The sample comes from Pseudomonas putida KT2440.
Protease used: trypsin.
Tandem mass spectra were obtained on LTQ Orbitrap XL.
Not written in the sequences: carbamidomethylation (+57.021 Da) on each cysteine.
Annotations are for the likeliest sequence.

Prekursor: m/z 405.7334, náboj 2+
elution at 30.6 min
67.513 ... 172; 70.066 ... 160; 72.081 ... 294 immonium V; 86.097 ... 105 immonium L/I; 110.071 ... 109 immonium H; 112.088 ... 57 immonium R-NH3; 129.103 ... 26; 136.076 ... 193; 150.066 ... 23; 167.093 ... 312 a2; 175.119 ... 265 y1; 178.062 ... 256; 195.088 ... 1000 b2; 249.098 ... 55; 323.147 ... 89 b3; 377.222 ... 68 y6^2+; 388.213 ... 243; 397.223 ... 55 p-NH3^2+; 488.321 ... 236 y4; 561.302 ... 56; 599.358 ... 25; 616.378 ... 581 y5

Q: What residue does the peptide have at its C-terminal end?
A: R (arginine).

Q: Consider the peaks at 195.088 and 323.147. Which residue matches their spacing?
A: The peaks are 128.059 apart, matching glutamine (Q) with residue mass 128.059.

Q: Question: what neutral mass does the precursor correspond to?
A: 809.452 Da, obtained as 2 × (m/z − 1.00728).

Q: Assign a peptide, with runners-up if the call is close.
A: GHQLVTR 95%

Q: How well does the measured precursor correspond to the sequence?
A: Taking 405.7327 as the calculated m/z, the error equals +1.8 ppm.

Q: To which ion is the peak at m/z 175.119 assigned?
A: The signal at m/z 175.119 corresponds to y1, namely the last residue (R), charge 1+.

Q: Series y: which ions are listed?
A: y1, y4, y5 and y6.